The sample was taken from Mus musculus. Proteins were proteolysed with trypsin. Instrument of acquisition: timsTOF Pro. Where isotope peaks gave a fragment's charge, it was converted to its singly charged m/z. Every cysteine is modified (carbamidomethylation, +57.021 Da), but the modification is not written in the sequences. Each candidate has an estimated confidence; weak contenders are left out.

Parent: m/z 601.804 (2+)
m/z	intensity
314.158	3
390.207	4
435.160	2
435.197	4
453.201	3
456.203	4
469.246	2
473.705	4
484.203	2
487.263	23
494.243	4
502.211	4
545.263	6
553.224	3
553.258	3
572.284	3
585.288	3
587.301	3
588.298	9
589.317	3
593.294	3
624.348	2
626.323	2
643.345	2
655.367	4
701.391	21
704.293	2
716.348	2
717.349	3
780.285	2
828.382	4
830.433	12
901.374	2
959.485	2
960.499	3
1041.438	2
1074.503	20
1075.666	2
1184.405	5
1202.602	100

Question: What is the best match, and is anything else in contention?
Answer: KDEELTPSQR
Confidence: secure, 99%

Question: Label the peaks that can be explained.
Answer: 390.207 [y(3)]; 469.246 [y(4)-H2O]; 484.203 [b(4)-H2O]; 487.263 [y(4)]; 502.211 [b(4)]; 593.294 [parent-NH3++]; 701.391 [y(6)]; 716.348 [b(6)]; 830.433 [y(7)]; 959.485 [y(8)]; 1074.503 [y(9)]; 1202.602 [parent]

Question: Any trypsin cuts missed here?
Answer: Total missed: 1 (after K1).

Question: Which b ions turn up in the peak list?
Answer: b4 and b6.

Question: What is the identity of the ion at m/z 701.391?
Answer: The identity of the m/z 701.391 peak is y(6): the last 6 residues (LTPSQR), charge 1+.